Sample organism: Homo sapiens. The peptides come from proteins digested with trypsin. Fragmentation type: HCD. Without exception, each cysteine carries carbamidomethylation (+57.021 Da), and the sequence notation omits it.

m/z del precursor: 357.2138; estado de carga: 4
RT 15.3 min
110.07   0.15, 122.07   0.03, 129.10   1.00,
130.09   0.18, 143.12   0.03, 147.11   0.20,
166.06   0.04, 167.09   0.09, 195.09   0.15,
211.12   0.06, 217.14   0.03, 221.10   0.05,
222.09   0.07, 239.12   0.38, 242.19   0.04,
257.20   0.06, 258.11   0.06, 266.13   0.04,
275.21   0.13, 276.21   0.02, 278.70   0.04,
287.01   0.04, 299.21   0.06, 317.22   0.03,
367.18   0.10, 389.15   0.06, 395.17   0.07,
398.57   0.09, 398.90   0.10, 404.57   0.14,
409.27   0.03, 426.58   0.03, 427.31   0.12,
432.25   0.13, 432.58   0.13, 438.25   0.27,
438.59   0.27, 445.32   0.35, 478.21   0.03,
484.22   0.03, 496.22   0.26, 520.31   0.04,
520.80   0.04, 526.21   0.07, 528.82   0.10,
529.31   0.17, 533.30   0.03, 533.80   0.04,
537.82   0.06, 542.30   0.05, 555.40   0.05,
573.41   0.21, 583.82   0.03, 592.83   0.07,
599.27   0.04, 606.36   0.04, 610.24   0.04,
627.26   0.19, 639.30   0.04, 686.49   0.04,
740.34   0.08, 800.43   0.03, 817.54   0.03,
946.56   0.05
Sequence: ITHQEMIKGIKK, 0.99
Modifications: none | Calculated monoisotopic mass: 1424.8174 Da | Precursor error: +6.1 ppm | Cleavages seen: 9 of 11 | Protein: Methylthioribulose-1-phosphate dehydratase (APIP, Q96GX9) | Order not fixed by the main ion series: Q4-E5, G9-I10
Annotated peaks:
  110.07 immonium H
  129.10 y(1)-H2O
  130.09 y(1)-NH3
  147.11 y(1)
  257.20 y(2)-H2O
  275.21 y(2)
  278.70 y(5)-NH3²⁺
  299.21 int IKG
  367.18 int THQ
  389.15 int QEM
  395.17 int HQE
  404.57 y(10)³⁺
  409.27 y(7)²⁺
  427.31 y(4)-H2O
  438.25 y(11)³⁺
  438.59 y(11)³⁺ M+1
  445.32 y(4)
  496.22 int THQE
  526.21 int HQEM
  528.82 y(9)-H2O²⁺
  529.31 y(9)-NH3²⁺
  537.82 y(9)²⁺
  573.41 y(5)
  606.36 y(10)²⁺
  686.49 y(6)
  740.34 b(6)
  817.54 y(7)